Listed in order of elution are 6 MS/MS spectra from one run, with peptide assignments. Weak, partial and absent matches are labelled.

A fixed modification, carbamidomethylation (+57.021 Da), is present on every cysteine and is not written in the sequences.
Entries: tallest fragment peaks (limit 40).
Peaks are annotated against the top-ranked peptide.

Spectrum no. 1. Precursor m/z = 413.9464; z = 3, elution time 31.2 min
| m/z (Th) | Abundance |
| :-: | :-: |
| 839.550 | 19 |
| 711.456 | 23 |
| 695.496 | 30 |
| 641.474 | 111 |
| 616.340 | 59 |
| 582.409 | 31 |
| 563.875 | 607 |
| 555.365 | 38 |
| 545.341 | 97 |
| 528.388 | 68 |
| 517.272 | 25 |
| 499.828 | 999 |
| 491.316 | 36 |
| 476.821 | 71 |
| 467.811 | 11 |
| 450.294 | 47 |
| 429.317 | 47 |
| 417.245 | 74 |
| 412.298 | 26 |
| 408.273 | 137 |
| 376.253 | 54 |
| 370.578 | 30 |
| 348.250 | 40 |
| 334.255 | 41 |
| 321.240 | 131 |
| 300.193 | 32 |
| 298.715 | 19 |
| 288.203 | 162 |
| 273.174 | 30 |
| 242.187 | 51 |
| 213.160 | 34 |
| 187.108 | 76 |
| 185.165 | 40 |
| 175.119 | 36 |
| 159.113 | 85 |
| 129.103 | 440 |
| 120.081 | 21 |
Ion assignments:
m/z 175.119: y1 +R
m/z 288.203: y2 +L
m/z 417.245: y3 +E
m/z 545.341: y4 +K
m/z 273.174: y4^2+
m/z 450.294: y7^2+ +RVV
m/z 499.828: y8^2+ +V
m/z 563.875: y9^2+ +K
m/z 376.253: y9^3+
m/z 242.187: b2 +LK
m/z 298.715: b5^2+ +VRV
m/z 695.496: b6 +V
m/z 348.250: b6^2+
m/z 412.298: b7^2+ +K
m/z 476.821: b8^2+ +E
m/z 491.316: y8-NH3^2+
m/z 555.365: y9-NH3^2+
m/z 467.811: b8-H2O^2+
m/z 408.273: parent-NH3^3+
Likeliest peptide: LKVRVVKELR
How sure: 0.99

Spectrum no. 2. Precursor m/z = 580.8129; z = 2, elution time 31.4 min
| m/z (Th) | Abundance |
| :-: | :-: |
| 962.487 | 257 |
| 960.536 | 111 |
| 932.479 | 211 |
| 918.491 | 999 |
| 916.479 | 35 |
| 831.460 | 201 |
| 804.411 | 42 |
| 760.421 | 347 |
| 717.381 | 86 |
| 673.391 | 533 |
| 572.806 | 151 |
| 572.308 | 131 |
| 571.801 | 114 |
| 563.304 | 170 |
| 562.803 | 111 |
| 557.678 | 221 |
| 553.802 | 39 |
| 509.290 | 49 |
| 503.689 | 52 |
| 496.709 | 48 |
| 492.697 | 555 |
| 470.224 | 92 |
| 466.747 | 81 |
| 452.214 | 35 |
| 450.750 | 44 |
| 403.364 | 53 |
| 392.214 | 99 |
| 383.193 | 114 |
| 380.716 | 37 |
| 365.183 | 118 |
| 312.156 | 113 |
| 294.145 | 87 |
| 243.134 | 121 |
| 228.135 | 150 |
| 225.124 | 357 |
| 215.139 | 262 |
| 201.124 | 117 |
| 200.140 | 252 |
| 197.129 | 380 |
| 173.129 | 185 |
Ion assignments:
m/z 392.214: y4
m/z 673.391: y7 +PAL
m/z 760.421: y8 +S
m/z 380.716: y8^2+
m/z 831.460: y9 +A
m/z 918.491: y10 +S
m/z 243.134: b2 +[Acetyl]-SL
m/z 450.750: y10-H2O^2+
m/z 225.124: b2-H2O
m/z 312.156: b3-H2O
m/z 383.193: b4-H2O
m/z 470.224: b5-H2O
m/z 215.139: a2
m/z 571.801: parent-H2O^2+
m/z 173.129: int. LS-CO
m/z 201.124: int. LS
m/z 572.308: parent-H2O^2+ iso1
m/z 572.806: parent-H2O^2+ iso2
Likeliest peptide: [Acetyl]-SLSASPALGSTK
How sure: 0.90

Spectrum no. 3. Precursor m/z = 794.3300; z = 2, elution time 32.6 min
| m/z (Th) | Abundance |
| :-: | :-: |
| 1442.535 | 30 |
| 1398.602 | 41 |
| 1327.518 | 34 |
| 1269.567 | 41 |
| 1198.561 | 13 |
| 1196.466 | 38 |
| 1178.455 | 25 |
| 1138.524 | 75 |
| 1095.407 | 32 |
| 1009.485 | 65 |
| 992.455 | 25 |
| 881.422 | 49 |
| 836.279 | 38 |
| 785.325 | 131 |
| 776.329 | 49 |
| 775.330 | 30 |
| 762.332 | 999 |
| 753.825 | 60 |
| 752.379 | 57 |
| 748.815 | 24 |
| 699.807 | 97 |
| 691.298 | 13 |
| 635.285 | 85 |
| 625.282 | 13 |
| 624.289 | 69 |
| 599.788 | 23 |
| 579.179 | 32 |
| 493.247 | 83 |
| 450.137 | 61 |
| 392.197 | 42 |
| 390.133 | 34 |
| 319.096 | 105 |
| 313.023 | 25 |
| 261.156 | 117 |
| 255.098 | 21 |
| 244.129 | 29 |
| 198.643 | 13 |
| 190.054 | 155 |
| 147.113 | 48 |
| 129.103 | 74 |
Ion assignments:
m/z 147.113: y1 +K
m/z 261.156: y2 +N
m/z 392.197: y3 +M
m/z 493.247: y4 +T
m/z 624.289: y5 +M
m/z 752.379: y6 +K
m/z 881.422: y7 +E
m/z 1009.485: y8 +Q
m/z 1138.524: y9 +E
m/z 1269.567: y10 +M
m/z 635.285: y10^2+
m/z 1398.602: y11 +E
m/z 699.807: y11^2+
m/z 190.054: b1 +[Acetyl]-M[Oxidation]
m/z 319.096: b2 +E
m/z 450.137: b3 +M
m/z 579.179: b4 +E
m/z 836.279: b6 +QE
m/z 1095.407: b8 +KM
m/z 1196.466: b9 +T
m/z 129.103: y1-H2O
m/z 244.129: y2-NH3
m/z 992.455: y8-NH3
m/z 691.298: y11-NH3^2+
m/z 255.098: b2-CH4SO
m/z 1178.455: b9-H2O
m/z 762.332: parent-CH4SO^2+
m/z 785.325: parent-H2O^2+
m/z 390.133: int. EME
Likeliest peptide: [Acetyl]-M[Oxidation]EMEQEKMTMNK
How sure: 0.99

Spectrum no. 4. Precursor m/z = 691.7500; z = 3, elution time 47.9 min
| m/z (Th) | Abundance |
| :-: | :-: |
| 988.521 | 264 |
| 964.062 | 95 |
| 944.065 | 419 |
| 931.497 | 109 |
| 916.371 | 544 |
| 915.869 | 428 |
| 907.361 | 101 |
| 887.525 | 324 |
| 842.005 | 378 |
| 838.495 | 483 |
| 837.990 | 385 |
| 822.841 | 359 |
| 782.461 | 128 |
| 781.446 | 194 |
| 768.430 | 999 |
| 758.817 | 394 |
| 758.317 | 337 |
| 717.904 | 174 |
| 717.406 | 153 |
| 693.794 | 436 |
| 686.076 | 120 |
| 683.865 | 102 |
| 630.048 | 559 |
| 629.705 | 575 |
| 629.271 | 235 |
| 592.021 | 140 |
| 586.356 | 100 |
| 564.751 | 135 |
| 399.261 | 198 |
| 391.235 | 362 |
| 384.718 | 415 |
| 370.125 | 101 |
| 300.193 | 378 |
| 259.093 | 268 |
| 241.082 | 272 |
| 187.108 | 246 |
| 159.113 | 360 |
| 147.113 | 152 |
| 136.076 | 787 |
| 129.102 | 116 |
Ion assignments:
m/z 147.113: y1 +K
m/z 391.235: y3 +PF
m/z 717.406: y12^2+
m/z 781.446: y13^2+ +K
m/z 837.990: y14^2+ +I
m/z 887.525: y15^2+ +V
m/z 592.021: y15^3+
m/z 944.065: y16^2+ +L
m/z 187.108: b2 +SV
m/z 300.193: b3 +L
m/z 399.261: b4 +V
m/z 842.005: b15^2+
m/z 964.062: b17^2+ +PF
m/z 129.102: y1-H2O
m/z 159.113: a2
m/z 686.076: parent-NH3^3+
m/z 717.904: y12^2+ iso1
m/z 838.495: y14^2+ iso1
Likeliest peptide: SVLVIKKMRDASLLQPFK
How sure: 0.90

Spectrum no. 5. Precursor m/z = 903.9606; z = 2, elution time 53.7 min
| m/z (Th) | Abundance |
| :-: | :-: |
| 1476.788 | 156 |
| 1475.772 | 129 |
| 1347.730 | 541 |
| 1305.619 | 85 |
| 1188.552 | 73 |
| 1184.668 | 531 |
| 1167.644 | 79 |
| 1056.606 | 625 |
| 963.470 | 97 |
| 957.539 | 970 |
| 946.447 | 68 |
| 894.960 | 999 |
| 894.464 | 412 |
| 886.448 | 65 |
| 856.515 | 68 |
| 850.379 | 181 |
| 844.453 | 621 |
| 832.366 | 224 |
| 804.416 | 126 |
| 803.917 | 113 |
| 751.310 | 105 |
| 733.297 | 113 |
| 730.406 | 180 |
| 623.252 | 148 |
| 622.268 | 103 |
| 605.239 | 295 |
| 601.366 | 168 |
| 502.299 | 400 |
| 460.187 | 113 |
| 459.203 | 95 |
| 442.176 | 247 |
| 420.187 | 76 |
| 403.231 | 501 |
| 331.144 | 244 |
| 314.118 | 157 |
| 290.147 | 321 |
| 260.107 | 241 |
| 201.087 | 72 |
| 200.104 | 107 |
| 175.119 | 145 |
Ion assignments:
m/z 175.119: y1 +R
m/z 290.147: y2 +D
m/z 403.231: y3 +I
m/z 502.299: y4 +V
m/z 601.366: y5 +V
m/z 730.406: y6 +E
m/z 844.453: y7 +N
m/z 957.539: y8 +L
m/z 1056.606: y9 +V
m/z 1184.668: y10 +Q
m/z 1347.730: y11 +Y
m/z 804.416: y13^2+ +MQ[Deamidated]
m/z 200.104: b2 +QA
m/z 331.144: b3 +M
m/z 460.187: b4 +Q[Deamidated]
m/z 623.252: b5 +Y
m/z 751.310: b6 +Q
m/z 850.379: b7 +V
m/z 963.470: b8 +L
m/z 1305.619: b11 +NEV
m/z 1167.644: y10-NH3
m/z 314.118: b3-NH3
m/z 442.176: b4-H2O
m/z 605.239: b5-H2O
m/z 733.297: b6-H2O
m/z 832.366: b7-H2O
m/z 894.960: parent-H2O^2+
Likeliest peptide: QAMQ[Deamidated]YQVLNEVVIDR
How sure: 0.70
Competing matches: Q[Deamidated]AMQYQVLNEVVIDR, probability 0.30
Localization is not certain.

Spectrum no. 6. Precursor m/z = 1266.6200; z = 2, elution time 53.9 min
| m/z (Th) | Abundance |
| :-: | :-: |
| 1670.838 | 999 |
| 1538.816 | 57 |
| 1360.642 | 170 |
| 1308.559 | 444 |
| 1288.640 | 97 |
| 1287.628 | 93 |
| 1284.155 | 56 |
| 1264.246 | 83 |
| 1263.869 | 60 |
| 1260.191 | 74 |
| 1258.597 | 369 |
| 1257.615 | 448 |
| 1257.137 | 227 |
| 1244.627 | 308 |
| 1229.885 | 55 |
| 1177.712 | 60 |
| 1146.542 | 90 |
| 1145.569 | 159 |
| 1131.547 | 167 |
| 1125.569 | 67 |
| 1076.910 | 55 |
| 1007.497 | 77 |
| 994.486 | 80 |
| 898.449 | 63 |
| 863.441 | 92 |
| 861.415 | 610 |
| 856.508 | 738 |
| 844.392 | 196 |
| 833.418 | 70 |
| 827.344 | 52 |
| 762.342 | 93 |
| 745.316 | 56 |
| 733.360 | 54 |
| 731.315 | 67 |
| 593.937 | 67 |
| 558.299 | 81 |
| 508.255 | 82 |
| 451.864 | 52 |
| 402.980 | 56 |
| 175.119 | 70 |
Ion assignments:
m/z 175.119: y1 +R
m/z 508.255: y4 +GFE
m/z 863.441: y7 +NQI
m/z 994.486: y8 +M
m/z 1131.547: y9 +H
m/z 1244.627: y10 +I
m/z 1670.838: y14
m/z 1145.569: y20^2+
m/z 762.342: b7
m/z 861.415: b8 +V
m/z 1287.628: b12
m/z 745.316: b7-NH3
m/z 844.392: b8-NH3
m/z 833.418: a8
m/z 1257.615: parent-NH3^2+
m/z 1288.640: b12 iso1
Likeliest peptide: IQGGYENVPTIDIHMNQIGFER as its M+1 isotope
How sure: 0.90

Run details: Sample species: Homo sapiens. Protein digestion was performed with trypsin. Fragmentation | HCD.